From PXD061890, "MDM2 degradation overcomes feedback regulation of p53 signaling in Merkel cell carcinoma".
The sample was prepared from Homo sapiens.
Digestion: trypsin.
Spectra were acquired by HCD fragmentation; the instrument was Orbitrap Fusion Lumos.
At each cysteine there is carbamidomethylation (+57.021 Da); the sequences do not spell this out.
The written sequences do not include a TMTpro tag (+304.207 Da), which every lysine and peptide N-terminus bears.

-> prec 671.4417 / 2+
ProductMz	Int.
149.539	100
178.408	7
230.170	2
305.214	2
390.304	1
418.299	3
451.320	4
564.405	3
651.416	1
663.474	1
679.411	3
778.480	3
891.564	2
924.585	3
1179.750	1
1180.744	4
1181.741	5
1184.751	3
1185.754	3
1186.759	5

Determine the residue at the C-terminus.
Lysine, i.e. K.

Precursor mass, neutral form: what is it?
1340.869 Da = 2 × (m/z − 1.00728).

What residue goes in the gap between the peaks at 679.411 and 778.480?
With a residue mass of 99.068, valine (V) matches the gap of 99.069.

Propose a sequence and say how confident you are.
  LGGFVLK	confident

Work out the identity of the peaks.
451.320 (y1) | 778.480 (b5) | 564.405 (y2) | 418.299 (b1) | 679.411 (b4) | 924.585 (y6) | 891.564 (b6) | 305.214 (tag ion) | 663.474 (y3) | 390.304 (a1) | 651.416 (a4)

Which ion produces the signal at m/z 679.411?
For m/z 679.411, the assignment is b4: the first 4 residues (LGGF), charge 1+.

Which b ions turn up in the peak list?
b1, b4, b5 and b6.

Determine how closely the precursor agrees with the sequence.
Calculated m/z 671.4411 implies an error of +0.9 ppm.

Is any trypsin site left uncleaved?
Zero.